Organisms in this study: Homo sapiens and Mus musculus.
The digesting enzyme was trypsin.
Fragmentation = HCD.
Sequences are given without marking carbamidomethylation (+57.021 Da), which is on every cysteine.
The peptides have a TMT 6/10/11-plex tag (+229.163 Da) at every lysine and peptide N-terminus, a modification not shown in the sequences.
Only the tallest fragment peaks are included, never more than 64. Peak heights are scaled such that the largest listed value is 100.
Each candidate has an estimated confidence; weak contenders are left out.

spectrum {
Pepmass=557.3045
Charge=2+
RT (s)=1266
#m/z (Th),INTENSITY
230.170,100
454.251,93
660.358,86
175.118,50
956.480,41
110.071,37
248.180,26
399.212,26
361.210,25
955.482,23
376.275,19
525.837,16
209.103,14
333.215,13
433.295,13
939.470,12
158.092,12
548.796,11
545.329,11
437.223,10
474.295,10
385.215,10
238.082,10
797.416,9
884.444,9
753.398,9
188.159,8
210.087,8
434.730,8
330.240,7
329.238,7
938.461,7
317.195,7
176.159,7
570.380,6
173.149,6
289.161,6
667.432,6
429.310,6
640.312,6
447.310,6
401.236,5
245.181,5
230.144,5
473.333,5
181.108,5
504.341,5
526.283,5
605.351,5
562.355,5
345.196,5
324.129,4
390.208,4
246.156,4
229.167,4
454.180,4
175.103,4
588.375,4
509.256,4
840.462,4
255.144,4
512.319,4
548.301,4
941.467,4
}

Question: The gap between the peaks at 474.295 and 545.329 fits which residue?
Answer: The residue matching the gap of 71.034 is alanine (A), residue mass 71.037.

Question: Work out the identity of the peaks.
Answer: 175.118 [y1 +R] | 246.156 [y2 +A] | 317.195 [y3 +A] | 454.251 [y4 +H] | 640.312 [y6 +AD] | 753.398 [y7 +L] | 361.210 [b1 +M] | 474.295 [b2 +L] | 545.329 [b3 +A] | 660.358 [b4 +D] | 797.416 [b5 +H] | 399.212 [b5++] | 434.730 [b6++ +A] | 158.092 [y1-NH3] | 437.223 [y4-NH3] | 390.208 [b5-H2O++] | 333.215 [a1] | 548.301 [precursor-H2O++] | 548.796 [precursor-NH3++] | 181.108 [internal HA-CO] | 209.103 [internal HA] | 324.129 [internal ADH] | 110.071 [imm(H)] | 230.170 [cleaved tag]

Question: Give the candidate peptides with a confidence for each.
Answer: MLADHAAR [0.99]

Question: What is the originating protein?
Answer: Exportin-1 (XPO1, O14980, Homo sapiens), residues 7 to 14 (not unique: other genes encoding it, 1).

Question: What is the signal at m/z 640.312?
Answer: The ion at m/z 640.312 is y6, corresponding to the last 6 residues (ADHAAR), charge 1+.